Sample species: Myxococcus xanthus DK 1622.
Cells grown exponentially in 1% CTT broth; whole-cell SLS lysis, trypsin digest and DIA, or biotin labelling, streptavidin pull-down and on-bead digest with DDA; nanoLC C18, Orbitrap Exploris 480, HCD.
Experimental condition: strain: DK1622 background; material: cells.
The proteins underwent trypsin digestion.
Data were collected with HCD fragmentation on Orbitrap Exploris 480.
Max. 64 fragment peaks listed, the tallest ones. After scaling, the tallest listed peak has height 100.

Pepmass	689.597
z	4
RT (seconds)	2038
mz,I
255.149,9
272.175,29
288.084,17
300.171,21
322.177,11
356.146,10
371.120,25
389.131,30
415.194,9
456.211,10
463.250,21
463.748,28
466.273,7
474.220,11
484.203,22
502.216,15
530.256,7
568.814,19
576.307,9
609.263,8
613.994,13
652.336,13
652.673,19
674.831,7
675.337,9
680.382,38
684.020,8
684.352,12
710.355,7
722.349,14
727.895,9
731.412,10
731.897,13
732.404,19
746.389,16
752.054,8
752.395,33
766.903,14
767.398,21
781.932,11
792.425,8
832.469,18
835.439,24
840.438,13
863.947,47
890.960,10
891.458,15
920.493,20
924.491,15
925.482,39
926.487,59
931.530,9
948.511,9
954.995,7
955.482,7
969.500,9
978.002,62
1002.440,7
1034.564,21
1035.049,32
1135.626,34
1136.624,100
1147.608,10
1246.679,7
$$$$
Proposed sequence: DGDTLWLDLGSGAHAVTDVTFRPPSK
Est. probability: 99%
Modified residues: none | Share of listed intensity explained: 35% | Backbone bonds with an ion: 13 of 25 | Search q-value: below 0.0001 | Precursor neutral mass: 2754.359 Da | Order not shown by the fragments: D1-D3, W6-L7, S11-A13, H14-A15, T17-D18, F21-K26
Fragment assignments: 978.00 is y19²⁺, 863.95 is y17²⁺, 389.13 is b4, 371.12 is b4-H2O, 835.44 is y16²⁺, 484.20 is b5-H2O, 920.49 is y18²⁺, 652.67 is y19³⁺+i, 832.47 is y7, 288.08 is b3, 502.22 is b5, 652.34 is y19³⁺, 613.99 is y18³⁺, 474.22 is a5, 731.41 is y6, 1147.61 is y10, 576.31 is y17³⁺, 969.50 is y19-NH3²⁺, 727.90 is y13²⁺, 931.53 is y8, 752.05 is y21³⁺, 1246.68 is y11, 466.27 is y8²⁺